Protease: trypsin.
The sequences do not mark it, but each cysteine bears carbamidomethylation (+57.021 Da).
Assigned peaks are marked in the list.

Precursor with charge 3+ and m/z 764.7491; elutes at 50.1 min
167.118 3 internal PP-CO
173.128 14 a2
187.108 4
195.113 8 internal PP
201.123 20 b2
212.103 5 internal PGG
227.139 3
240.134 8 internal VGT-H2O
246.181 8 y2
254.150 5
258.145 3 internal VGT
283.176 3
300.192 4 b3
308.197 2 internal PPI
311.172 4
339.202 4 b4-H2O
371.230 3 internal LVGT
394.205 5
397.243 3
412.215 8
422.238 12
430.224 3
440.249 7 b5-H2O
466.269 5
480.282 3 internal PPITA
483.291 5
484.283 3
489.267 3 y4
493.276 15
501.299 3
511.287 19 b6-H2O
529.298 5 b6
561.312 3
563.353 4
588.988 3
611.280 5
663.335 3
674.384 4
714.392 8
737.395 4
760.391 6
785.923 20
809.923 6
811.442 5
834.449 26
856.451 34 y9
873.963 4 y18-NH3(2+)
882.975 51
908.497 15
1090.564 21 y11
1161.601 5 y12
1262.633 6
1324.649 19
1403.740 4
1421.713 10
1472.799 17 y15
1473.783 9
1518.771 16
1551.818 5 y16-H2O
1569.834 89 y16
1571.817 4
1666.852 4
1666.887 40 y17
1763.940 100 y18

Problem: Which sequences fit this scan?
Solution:
#1 SLVGTAPPPPITAPHPGGGVQDVK: 99%

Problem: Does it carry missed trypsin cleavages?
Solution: Zero missed sites.

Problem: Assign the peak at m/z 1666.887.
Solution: The ion y17 gives the peak at m/z 1666.887; it corresponds to the last 17 residues (PPPITAPHPGGGVQDVK), charge 1+.

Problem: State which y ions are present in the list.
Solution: y2, y4, y9, y11, y12, y15, y16, y17 and y18.

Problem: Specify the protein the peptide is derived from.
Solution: Mediator of RNA polymerase II transcription subunit 14 (SMACR_04607, A0A8S9A2J9), residues 1057 to 1080.